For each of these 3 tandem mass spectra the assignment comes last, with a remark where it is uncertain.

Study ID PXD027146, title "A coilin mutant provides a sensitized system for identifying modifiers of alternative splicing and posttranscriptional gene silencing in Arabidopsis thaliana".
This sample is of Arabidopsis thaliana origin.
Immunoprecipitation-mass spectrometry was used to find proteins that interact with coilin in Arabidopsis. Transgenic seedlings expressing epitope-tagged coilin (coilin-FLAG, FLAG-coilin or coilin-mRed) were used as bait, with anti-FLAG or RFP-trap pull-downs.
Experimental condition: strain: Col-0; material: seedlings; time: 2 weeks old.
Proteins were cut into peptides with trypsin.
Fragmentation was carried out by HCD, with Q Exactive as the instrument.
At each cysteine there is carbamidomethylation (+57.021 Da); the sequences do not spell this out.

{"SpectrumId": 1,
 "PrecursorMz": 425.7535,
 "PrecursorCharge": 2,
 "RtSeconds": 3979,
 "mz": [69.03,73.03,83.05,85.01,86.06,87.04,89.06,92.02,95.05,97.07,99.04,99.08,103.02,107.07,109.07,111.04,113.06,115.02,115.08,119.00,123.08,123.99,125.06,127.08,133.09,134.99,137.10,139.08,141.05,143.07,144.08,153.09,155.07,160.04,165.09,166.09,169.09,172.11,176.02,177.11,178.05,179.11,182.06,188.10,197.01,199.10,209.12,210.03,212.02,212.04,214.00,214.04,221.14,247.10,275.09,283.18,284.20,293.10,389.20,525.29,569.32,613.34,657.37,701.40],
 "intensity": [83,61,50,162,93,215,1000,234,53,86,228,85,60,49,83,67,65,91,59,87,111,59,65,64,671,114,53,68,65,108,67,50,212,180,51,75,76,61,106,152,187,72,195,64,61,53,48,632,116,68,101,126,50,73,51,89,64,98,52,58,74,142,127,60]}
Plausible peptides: no peptide assigned

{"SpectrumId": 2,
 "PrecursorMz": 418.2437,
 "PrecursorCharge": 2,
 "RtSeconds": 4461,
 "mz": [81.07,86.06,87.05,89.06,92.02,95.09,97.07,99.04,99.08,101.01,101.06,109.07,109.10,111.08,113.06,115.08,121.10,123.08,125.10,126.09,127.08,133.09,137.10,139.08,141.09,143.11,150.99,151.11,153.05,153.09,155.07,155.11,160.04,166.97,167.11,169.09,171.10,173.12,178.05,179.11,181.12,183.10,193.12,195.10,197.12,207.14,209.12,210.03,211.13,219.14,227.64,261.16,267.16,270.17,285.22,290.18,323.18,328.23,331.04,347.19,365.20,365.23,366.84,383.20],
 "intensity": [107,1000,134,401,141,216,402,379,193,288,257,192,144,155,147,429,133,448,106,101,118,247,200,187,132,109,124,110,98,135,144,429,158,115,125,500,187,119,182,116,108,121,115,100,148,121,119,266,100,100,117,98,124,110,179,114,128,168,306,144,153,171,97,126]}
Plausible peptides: unidentified

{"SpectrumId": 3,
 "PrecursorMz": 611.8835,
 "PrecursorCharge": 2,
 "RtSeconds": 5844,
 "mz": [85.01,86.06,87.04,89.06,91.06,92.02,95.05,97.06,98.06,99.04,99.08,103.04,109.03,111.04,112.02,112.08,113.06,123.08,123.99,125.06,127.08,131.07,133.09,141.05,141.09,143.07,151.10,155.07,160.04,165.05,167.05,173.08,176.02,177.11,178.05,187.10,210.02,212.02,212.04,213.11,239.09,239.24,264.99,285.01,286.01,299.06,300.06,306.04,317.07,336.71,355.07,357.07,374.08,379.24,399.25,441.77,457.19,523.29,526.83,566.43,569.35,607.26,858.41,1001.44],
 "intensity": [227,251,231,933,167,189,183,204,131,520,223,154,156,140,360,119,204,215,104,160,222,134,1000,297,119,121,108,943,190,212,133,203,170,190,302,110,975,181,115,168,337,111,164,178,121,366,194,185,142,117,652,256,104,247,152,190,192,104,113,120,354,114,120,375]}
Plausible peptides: no confident match